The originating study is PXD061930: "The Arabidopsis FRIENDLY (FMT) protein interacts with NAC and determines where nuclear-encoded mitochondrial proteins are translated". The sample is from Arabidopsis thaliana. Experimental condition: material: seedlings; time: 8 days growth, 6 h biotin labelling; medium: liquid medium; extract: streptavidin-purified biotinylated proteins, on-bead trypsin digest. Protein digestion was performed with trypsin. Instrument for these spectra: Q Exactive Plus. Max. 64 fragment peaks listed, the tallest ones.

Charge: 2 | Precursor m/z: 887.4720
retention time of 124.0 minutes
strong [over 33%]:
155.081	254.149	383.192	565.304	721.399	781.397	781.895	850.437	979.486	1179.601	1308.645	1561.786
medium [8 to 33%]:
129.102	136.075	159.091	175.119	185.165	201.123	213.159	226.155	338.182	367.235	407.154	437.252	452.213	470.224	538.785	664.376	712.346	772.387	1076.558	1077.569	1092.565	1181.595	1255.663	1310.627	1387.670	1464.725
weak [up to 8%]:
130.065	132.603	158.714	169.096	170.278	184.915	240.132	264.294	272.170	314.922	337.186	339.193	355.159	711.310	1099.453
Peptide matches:
1. VLPGVESIEEGVQVYR - very high
Molecular formula: C79H128N20O26; Error: -0.8 ppm; Bonds covered: 14 of 15; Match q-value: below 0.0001; Measured neutral mass: 1772.929 Da; Order taken from the database: V1-L2
Fragment matches:
175.12	y1+
338.18	y2+
437.25	y3+
565.30	y4+
664.38	y5+
721.40	y6+
850.44	y7+
979.49	y8+
1092.57	y9+
1179.60	y10+
1308.65	y11+
1464.73	y13+
1561.79	y14+
781.40	y14++
213.16	b2+
367.24	b4+
772.39	y14-H2O++
185.17	a2+
155.08	internal PG
201.12	internal SI
254.15	internal PGV
383.19	internal PGVE
470.22	internal PGVES
136.08	imm. Y
781.90	y14++ M+1